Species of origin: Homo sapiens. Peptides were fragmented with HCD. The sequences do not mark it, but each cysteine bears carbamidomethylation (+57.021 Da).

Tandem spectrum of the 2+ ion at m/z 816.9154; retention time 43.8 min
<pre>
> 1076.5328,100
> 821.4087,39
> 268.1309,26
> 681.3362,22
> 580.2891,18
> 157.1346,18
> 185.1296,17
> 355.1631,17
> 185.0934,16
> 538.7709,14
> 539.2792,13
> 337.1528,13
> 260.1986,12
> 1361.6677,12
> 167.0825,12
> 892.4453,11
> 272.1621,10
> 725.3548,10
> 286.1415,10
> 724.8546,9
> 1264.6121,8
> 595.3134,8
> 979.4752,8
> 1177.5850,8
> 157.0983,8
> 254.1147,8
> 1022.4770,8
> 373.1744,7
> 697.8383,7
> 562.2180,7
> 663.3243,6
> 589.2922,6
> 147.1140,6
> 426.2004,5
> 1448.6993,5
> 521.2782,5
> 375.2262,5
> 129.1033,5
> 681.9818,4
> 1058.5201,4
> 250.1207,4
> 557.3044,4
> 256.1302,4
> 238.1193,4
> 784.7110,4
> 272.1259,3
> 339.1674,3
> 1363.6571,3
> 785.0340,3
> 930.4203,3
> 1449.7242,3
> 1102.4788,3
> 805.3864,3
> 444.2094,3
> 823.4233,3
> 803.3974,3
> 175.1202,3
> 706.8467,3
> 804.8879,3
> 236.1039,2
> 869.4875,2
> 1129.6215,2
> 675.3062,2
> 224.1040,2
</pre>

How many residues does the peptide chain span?
It has 16 residues.

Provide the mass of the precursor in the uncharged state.
In daltons, 1631.816, from (m/z − 1.00728) × 2.

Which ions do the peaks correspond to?
y1 (147.1140) | y2 (260.1986) | y3 (375.2262) | y5 (595.3134) | y7 (821.4087) | y8 (892.4453) | y9 (979.4752) | y10 (1076.5328) | y10(2+) (538.7709) | y11 (1177.5850) | y11(2+) (589.2922) | y12 (1264.6121) | y13 (1361.6677) | y13(2+) (681.3362) | y14 (1448.6993) | y14(2+) (724.8546) | b2 (185.1296) | b3 (272.1621) | y1-18 (129.1033) | y7-18 (803.3974) | y10-18 (1058.5201) | y11-18(2+) (580.2891) | a2 (157.1346) | int. SP-28 (157.0983) | int. SP-18 (167.0825) | int. SP (185.0934) | int. PSA-18 (238.1193) | int. SPS-18 (254.1147) | int. PSA (256.1302) | int. PST-18 (268.1309) | int. SPS (272.1259) | int. PST (286.1415) | int. APEG (355.1631) | int. SPST (373.1744) | int. PEGYD (562.2180) | int. PEGYDL (675.3062) | y14(2+) M+1 (725.3548)

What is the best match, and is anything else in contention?
1. AISPSTPSAPEGYDLK, probability 0.99

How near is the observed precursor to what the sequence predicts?
The m/z should be 816.9094 in theory, so the error is +7.3 ppm.

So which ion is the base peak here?
You are looking at y10 at m/z 1076.5328, which corresponds to the last 10 residues (PSAPEGYDLK), charge 1+.